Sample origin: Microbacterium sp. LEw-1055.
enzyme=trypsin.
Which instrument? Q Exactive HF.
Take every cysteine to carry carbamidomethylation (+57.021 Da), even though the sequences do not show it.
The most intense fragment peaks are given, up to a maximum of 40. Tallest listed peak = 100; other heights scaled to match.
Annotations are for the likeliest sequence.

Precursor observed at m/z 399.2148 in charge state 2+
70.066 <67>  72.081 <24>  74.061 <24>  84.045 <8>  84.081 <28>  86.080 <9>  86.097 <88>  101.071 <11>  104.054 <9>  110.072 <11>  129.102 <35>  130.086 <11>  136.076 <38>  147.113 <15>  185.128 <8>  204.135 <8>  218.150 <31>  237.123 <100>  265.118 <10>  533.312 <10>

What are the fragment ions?
147.113 y1 +K | 218.150 y2 +A | 533.312 y5 +LAM | 265.118 b2 +TY | 129.102 y1-H2O | 130.086 y1-NH3 | 74.061 a1 | 237.123 a2 | 185.128 internal LA | 84.081 imm(K-NH3) | 86.097 imm(L/I) | 104.054 imm(M) | 136.076 imm(Y)

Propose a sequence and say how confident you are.
TYLAMAK
Assignment confidence: probable, 95%

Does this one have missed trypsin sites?
None.

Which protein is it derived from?
PhoH-like protein (NS220_01030, A0A147F1I7, Microbacterium testaceum), residues 146 to 152; number of other genes with the same peptide: 6.

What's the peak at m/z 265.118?
m/z 265.118 represents b2, namely the first 2 residues (TY), charge 1+.

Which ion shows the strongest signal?
m/z 237.123 is due to a2, that is, the first 2 residues (TY), charge 1+, minus CO.